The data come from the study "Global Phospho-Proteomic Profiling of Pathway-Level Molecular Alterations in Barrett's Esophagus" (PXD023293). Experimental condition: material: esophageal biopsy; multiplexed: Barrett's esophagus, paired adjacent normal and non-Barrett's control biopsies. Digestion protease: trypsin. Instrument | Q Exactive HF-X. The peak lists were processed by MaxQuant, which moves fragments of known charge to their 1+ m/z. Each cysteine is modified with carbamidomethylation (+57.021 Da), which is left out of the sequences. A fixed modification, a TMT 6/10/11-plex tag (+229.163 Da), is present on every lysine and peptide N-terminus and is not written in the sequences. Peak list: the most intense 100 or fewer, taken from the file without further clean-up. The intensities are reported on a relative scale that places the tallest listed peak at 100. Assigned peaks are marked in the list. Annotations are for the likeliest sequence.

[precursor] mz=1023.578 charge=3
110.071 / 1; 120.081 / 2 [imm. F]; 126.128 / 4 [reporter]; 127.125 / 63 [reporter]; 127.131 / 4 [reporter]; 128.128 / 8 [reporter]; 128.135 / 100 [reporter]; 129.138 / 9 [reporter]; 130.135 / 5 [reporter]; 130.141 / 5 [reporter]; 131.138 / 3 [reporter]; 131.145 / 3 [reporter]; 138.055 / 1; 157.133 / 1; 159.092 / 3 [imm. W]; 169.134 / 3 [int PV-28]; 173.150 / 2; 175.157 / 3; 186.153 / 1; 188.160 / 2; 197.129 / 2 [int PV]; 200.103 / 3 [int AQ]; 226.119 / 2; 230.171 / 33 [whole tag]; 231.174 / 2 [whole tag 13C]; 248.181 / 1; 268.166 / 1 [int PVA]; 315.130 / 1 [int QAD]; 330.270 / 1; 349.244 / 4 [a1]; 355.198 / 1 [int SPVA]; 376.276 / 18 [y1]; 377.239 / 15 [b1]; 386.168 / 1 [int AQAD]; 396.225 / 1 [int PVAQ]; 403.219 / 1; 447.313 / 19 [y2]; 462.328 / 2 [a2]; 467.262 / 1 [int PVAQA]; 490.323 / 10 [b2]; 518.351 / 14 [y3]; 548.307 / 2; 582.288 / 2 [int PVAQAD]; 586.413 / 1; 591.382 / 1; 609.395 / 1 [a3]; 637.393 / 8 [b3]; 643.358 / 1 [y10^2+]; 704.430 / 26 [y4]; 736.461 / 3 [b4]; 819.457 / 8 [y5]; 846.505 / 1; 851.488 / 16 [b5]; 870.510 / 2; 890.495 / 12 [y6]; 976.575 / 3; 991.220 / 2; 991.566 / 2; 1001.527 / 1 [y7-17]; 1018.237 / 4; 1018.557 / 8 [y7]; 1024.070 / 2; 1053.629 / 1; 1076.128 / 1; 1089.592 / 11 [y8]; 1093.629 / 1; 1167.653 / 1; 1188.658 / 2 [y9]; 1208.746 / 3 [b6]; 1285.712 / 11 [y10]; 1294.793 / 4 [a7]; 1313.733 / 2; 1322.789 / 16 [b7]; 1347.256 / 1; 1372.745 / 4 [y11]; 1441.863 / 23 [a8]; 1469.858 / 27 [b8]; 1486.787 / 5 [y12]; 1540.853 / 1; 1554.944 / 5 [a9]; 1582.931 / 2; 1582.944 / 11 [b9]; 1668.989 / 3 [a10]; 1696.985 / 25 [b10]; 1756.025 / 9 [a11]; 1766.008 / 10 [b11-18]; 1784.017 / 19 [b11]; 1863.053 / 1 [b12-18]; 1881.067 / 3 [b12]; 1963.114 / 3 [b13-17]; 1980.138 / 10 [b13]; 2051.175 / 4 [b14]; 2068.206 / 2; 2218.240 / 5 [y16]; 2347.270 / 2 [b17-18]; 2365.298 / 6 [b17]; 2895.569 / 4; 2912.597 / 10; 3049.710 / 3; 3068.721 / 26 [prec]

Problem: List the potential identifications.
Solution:
* FLFVDKNFINSPVAQADWAAK (firm)

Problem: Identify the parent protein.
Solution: Myosin-11 (MYH11, P35749), residues 13 to 33.

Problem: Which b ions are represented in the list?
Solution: b1, b2, b3, b4, b5, b6, b7, b8, b9, b10, b11, b12, b13, b14 and b17.

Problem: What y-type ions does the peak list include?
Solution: y1, y2, y3, y4, y5, y6, y7, y8, y9, y10, y11, y12 and y16.

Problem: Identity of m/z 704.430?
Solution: m/z: 704.430 | Ion: y4 | Description: the last 4 residues (WAAK), charge 1+